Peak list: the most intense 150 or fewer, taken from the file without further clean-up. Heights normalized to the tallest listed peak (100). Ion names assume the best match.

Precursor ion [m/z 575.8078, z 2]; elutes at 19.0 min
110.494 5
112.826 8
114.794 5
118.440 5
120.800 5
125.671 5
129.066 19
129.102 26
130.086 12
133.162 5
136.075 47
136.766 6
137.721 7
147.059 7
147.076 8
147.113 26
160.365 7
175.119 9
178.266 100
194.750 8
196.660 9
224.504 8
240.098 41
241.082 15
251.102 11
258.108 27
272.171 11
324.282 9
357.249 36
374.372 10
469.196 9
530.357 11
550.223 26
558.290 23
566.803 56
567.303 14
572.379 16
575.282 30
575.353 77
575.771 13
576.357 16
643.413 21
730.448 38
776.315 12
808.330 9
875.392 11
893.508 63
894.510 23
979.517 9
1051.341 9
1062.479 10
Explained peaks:
m/z 147.113: y1
m/z 357.249: y3
m/z 572.379: y5
m/z 643.413: y6
m/z 730.448: y7
m/z 893.508: y8
m/z 258.108: b2
m/z 129.102: y1-H2O
m/z 130.086: y1-NH3
m/z 240.098: b2-H2O
m/z 241.082: b2-NH3
m/z 566.803: p-H2O^2
m/z 251.102: int(YS)
m/z 136.075: imm(Y)
m/z 567.303: p-H2O^2 M+1
m/z 894.510: y8 M+1
Assignment: EQYSASKPLK
ID confidence: 99%
Lower-ranked matches: none found
Elemental formula: C51H83N13O17
Calculated mass: 1149.6030 Da
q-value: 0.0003
Protein: Adenosylhomocysteinase (AHCY, A0A096NUT0)
Protein positions: 37-46
Observed mass: 1149.601 Da

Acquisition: The sample: organism: Papio (baboon). The protein sample was treated with trypsin for digestion. Instrument = Orbitrap Fusion Lumos; fragmentation = HCD.